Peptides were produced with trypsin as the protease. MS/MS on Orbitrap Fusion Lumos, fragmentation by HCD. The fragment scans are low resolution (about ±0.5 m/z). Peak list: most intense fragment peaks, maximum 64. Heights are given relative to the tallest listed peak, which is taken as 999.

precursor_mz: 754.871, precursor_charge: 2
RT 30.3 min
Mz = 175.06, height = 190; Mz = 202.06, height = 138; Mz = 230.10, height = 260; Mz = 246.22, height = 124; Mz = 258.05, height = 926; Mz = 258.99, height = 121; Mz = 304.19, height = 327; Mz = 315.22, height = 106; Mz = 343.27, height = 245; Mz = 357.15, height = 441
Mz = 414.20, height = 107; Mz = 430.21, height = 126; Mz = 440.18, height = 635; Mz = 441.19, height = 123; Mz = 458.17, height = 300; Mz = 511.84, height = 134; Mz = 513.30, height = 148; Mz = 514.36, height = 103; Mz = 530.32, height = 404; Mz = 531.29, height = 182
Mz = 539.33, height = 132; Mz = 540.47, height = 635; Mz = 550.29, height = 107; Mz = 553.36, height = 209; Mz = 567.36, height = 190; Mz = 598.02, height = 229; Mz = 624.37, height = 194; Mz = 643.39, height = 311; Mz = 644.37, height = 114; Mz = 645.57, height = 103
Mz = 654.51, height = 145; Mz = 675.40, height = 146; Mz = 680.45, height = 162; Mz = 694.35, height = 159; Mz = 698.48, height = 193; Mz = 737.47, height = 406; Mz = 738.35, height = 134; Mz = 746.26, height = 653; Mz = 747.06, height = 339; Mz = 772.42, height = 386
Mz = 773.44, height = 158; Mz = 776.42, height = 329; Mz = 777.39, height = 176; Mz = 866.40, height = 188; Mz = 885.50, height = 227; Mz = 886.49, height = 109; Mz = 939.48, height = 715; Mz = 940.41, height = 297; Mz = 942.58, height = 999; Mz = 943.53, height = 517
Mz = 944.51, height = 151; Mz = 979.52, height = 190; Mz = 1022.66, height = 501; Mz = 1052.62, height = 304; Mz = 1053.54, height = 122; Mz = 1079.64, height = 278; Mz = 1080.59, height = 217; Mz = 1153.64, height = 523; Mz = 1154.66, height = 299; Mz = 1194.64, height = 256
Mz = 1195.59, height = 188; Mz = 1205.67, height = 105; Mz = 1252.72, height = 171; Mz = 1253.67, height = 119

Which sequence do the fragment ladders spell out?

Precursor record: m/z 754.871 | charge 2+ | neutral mass 1507.727 Da.

y-ion series, C-terminus onward, starting at 19.018 (water plus a proton):
y1 175.06: +156.04 = R
y2 304.19: +129.13 = E
y4 530.32: +226.13 = possibly E + P, or L/I + L/I (order not shown)
y5 643.39: +113.07 = L/I
y6 772.42: +129.03 = E
y7 885.50: +113.08 = L/I
y8 942.58: +57.08 = G
y9 1079.64: +137.06 = H
y10 1194.64: +115.00 = D
Last y ion to MH+: 314.09 = possibly K/Q + W (order not shown)

Beginning at a proton (1.007), read the b ions from the N-terminus:
b2 202.06: +201.05 = possibly N + S (order not shown)
b3 315.22: +113.16 = L/I
b4 430.21: +114.99 = D
b5 567.36: +137.15 = H
b6 624.37: +57.01 = G
b7 737.47: +113.10 = L/I
b8 866.40: +128.93 = E
b9 979.52: +113.12 = L/I
b11 1205.67: +226.15 = possibly E + P, or L/I + L/I (order not shown)
MH+ - H2O - last b ion: 285.05 = possibly E + R, or V + W (order not shown)

From these steps alone: <gap 201.05>LDHGLEL<gap 226.15>ER. L stands for leucine or isoleucine, which have the same mass.

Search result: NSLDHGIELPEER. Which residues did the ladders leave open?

NS weighs 201.075, for the gap of 201.05.
PE weighs 226.095, for the gap of 226.15.
Its calculated mass is 1507.727 Da, and the precursor gives 1507.727.

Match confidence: firm, 99%
Peak assignments: 175.06 y1 | 304.19 y2 | 530.32 y4 | 643.39 y5 | 772.42 y6 | 885.50 y7 | 942.58 y8 | 1079.64 y9 | 540.47 y9++ | 1194.64 y10 | 598.02 y10++ | 654.51 y11++ | 202.06 b2 | 315.22 b3 | 430.21 b4 | 567.36 b5 | 624.37 b6 | 737.47 b7 | 866.40 b8 | 979.52 b9 | 1205.67 b11 | 513.30 y4-NH3 | 550.29 b5-NH3 | 539.33 a5 | 746.26 precursor-H2O++ | 531.29 y4 M+1 | 644.37 y5 M+1 | 738.35 b7 M+1 | 773.44 y6 M+1 | 886.49 y7 M+1 | 943.53 y8 M+1 | 1080.59 y9 M+1 | 1195.59 y10 M+1